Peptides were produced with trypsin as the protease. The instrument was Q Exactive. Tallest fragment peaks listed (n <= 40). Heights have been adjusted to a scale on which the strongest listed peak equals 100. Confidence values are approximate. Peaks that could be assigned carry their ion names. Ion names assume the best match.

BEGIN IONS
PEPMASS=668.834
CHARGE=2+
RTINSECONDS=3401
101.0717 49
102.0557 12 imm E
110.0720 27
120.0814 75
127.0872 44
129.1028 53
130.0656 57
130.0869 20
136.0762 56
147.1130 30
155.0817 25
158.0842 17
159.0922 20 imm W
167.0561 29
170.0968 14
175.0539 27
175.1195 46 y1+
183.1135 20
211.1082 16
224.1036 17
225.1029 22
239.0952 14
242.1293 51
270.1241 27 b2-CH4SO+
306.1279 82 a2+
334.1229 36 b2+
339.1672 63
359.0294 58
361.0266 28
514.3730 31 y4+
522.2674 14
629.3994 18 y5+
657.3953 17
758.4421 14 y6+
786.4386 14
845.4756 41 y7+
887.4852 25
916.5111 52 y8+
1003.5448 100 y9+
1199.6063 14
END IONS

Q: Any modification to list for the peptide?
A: Yes. On the peptide: oxidation on M1.

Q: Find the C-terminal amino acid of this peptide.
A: The residue is arginine (R).

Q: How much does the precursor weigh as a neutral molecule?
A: It comes to 1335.653 Da, via (m/z − 1.00728) × 2.

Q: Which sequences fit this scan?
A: M(ox)WSASEDLLLR
Assignment confidence: 0.98
Other possibilities: none found

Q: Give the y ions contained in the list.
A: y1, y4, y5, y6, y7, y8 and y9.

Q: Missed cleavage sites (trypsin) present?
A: Count: 0.

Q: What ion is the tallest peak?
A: mz=1003.5448; ion=y9+; description=the last 9 residues (SASEDLLLR), charge 1+